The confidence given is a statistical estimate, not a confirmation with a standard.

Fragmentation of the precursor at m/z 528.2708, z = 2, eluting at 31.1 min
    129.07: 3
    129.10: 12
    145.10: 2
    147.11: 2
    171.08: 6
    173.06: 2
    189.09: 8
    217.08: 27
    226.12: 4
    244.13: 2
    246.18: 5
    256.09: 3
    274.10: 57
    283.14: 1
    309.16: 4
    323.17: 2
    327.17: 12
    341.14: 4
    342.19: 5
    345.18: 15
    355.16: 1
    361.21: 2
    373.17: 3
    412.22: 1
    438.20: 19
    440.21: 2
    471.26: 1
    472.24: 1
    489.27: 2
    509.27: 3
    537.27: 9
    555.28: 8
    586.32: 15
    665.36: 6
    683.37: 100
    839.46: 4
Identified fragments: {"y1": 147.11, "y2": 246.18, "y3": 361.21, "y4": 489.27, "y5": 586.32, "y6": 683.37, "y6^2": 342.19, "y8": 839.46, "b2": 217.08, "b3": 274.10, "b4": 373.17, "y1-H2O": 129.10, "y4-H2O": 471.26, "y4-NH3": 472.24, "y6-H2O": 665.36, "b3-H2O": 256.09, "b4-H2O": 355.16, "a2": 189.09, "a4": 345.18, "int DG": 173.06, "int PQ": 226.12, "int PPQ": 323.17, "int PQD": 341.14, "int PPQD": 438.20, "int PQDV": 440.21, "int PPQDV": 537.27}
Best candidate: TDGVPPQDVK
Confidence in the match: 0.99
PTMs: none; Calculated mass: 1054.5295 Da; Mass error: -2.3 ppm; Intensity explained: 88%

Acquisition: Taxonomy: Marchantia polymorpha. Protein cleavage by trypsin. Fragmentation by HCD; spectra measured on Orbitrap Exploris 480.